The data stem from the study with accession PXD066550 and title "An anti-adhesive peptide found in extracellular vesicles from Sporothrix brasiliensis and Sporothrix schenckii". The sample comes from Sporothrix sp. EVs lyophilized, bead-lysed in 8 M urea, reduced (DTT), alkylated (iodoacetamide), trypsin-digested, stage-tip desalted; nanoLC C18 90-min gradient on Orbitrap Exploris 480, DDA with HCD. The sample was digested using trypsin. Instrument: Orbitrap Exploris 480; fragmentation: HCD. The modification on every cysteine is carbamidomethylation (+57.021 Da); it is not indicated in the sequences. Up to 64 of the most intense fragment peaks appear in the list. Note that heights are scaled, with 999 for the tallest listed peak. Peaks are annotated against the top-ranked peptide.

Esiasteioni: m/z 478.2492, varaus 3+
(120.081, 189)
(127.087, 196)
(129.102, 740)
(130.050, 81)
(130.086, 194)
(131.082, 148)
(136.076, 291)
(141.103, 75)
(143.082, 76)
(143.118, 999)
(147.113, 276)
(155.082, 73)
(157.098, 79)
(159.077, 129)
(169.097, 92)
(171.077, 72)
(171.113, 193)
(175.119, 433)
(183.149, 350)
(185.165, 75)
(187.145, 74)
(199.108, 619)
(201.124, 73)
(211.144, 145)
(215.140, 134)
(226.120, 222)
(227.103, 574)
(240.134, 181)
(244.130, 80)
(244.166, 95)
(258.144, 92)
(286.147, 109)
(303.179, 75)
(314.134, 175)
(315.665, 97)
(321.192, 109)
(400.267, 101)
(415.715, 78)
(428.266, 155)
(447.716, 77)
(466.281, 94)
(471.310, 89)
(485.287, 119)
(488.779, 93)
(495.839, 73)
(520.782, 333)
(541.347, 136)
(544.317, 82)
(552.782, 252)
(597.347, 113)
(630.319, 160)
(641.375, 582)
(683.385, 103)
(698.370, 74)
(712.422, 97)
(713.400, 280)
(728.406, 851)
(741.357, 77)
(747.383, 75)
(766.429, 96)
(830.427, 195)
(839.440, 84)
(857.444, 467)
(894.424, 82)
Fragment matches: 175.119 (y1), 400.267 (y3), 747.383 (y6), 894.424 (y7), 447.716 (y7++), 552.782 (y9++), 171.113 (b2), 258.144 (b3), 683.385 (y6-CH4SO), 415.715 (y7-CH4SO++), 520.782 (y9-CH4SO++), 240.134 (b3-H2O), 143.118 (a2)
First choice: GISAPIM[Oxidation]M[Oxidation]EAPKR (prob. 99%)
Modified residues: oxidation on M7 and oxidation on M8 | Chemical formula: C60H105N17O19S2 | Theoretical neutral mass: 1431.7214 Da | Share of listed intensity explained: 24% | Bond coverage: 7 of 12 | Stretches of unproven order: G1-I2, P5-I6, M8-A10, P11-K12